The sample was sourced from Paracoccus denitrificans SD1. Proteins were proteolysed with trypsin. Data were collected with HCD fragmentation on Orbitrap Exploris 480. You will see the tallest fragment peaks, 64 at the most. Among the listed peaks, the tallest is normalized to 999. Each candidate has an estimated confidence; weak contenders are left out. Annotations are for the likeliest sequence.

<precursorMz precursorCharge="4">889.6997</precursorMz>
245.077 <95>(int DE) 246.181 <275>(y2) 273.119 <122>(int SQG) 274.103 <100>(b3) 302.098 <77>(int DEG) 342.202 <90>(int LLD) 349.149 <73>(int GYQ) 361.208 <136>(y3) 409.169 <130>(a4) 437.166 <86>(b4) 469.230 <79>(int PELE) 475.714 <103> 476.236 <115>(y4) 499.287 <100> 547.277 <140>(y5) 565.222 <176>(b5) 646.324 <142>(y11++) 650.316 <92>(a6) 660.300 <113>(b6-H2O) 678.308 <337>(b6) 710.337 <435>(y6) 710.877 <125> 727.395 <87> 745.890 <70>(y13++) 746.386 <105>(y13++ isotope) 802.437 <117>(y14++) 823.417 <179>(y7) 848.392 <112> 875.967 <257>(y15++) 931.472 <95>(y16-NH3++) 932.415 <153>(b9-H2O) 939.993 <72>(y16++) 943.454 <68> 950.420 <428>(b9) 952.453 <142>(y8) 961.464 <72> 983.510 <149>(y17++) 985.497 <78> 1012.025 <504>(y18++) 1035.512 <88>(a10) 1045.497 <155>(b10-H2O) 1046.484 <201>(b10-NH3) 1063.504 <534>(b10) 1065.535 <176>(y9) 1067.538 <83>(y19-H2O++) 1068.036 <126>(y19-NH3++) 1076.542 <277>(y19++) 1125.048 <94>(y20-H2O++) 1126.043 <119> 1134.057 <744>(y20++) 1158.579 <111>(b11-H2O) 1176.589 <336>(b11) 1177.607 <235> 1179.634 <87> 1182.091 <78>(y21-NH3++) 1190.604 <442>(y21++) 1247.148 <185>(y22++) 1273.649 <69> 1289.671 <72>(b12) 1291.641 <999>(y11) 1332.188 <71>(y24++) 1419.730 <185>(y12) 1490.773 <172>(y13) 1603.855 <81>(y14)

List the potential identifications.
TDGYQISQGLLLDEGSQFLAKPELEIYADDVK - 99%

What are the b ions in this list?
b3, b4, b5, b6, b9, b10, b11 and b12.

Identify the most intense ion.
m/z 1291.641 is assigned as y11, that is, the last 11 residues (PELEIYADDVK), charge 1+.

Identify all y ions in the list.
y2, y3, y4, y5, y6, y7, y8, y9, y11, y12, y13, y14, y15, y16, y17, y18, y19, y20, y21, y22 and y24.